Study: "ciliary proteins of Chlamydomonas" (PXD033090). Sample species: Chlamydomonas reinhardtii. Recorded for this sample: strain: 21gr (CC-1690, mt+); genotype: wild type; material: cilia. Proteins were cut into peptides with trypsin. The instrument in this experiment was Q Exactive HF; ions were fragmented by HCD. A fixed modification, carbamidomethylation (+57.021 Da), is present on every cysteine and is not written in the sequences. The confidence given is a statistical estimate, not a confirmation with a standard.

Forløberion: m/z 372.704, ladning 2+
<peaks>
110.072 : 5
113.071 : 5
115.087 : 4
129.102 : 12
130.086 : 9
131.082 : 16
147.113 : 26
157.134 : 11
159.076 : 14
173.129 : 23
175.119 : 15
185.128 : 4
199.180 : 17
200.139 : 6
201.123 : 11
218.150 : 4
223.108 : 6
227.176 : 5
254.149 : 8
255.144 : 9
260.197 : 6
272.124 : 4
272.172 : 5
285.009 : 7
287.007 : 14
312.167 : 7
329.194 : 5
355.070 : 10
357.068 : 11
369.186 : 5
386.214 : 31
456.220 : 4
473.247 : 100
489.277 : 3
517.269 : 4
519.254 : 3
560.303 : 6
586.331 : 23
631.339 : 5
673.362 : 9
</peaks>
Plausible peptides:
1. ASISGGPR	0.99
Modified residues: none | Theoretical neutral mass: 743.3926 Da | Bond coverage: 7 of 7 | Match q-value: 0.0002 | Source protein: Dynein axonemal intermediate chain 4 (BOP5, Q5XPS1) | Location: 48-55 | Taxon: Chlamydomonas reinhardtii | Observed mass: 743.393 Da | Residues whose order the peaks leave open: none
Fragment matches:
a2: 131.08
b2: 159.08
internal SI-28: 173.13
y1: 175.12
internal SI: 201.12
b3-18: 254.15
y2-17: 255.14
y2: 272.17
y3-17: 312.17
y3: 329.19
y4-17: 369.19
y4: 386.21
y5-17: 456.22
y5: 473.25
y6: 586.33
y7: 673.36